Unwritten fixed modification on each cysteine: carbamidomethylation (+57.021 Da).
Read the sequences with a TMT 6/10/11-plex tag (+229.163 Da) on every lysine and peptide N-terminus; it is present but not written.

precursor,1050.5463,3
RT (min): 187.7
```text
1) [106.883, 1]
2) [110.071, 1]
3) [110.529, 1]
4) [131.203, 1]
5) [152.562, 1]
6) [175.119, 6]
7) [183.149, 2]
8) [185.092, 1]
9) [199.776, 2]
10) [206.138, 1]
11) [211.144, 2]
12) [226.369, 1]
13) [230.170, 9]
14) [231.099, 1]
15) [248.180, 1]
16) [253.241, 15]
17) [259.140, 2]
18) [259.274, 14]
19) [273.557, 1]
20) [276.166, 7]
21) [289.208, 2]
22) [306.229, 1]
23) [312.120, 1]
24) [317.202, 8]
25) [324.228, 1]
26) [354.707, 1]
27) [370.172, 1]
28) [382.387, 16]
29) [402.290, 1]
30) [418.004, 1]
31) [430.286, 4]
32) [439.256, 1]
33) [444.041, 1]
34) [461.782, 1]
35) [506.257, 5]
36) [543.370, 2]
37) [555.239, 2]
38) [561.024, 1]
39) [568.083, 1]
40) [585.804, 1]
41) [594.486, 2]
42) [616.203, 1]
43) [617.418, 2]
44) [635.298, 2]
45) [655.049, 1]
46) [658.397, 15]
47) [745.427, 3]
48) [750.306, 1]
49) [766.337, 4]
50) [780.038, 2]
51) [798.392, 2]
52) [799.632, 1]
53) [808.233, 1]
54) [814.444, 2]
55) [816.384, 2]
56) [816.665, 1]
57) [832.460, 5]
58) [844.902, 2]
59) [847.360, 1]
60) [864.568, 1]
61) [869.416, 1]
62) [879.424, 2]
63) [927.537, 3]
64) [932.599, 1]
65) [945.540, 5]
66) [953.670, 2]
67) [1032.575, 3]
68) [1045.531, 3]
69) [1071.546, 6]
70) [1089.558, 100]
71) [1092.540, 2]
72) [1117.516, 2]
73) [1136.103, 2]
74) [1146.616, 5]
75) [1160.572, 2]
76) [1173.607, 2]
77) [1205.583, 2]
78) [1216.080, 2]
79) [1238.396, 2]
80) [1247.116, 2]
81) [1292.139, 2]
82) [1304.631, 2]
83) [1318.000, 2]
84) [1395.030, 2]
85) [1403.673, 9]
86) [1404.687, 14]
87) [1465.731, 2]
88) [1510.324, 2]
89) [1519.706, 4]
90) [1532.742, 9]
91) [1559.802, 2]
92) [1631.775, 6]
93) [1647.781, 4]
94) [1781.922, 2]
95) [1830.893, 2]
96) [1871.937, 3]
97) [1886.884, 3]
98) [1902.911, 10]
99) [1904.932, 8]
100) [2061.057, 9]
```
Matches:
  SILDSSLSNVTRDQSLDPLIMETETR 0.99
Modified residues: only the fixed ones
Calculated monoisotopic mass: 3148.6125 Da
Precursor mass error: +1.5 ppm
Explained intensity: 61%
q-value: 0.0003
Residues whose order the peaks leave open: T11-R12, S15-D17, P18-L19, T23-E24
Annotation: y(1)+ = 175.119; PL-CO internal = 183.149; PL internal = 211.144; tag ion = 230.170; ET internal = 231.099; y(2)-NH3+ = 259.140; y(2)+ = 276.166; a(1)+ = 289.208; b(1)+ = 317.202; PLI internal = 324.228; a(2)+ = 402.290; b(2)+ = 430.286; LDPL internal = 439.256; y(4)+ = 506.257; b(3)+ = 543.370; y(5)+ = 635.298; b(4)+ = 658.397; b(5)+ = 745.427; y(6)+ = 766.337; b(6)-H2O+ = 814.444; b(6)+ = 832.460; y(7)+ = 879.424; b(7)-H2O+ = 927.537; b(7)+ = 945.540; b(8)+ = 1032.575; y(9)-H2O+ = 1071.546; y(9)+ = 1089.558; b(19)++ = 1136.103; b(9)+ = 1146.616; y(12)+ = 1404.687; y(13)+ = 1532.742; y(14)+ = 1647.781; y(16)+ = 1904.932; b(17)+ = 2061.057

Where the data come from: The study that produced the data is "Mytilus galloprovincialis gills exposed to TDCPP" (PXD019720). The sample originates from Mytilus galloprovincialis. The sample: run type: fraction series; material: gills; mixed conditions: control, solvent control (acetone) and TDCPP 10 µg/L at 7 and 28 days; extract: high pH reversed-phase peptide fraction; fraction: fraction 4. The peptides come from proteins digested with trypsin. Data were collected on LTQ Orbitrap Elite.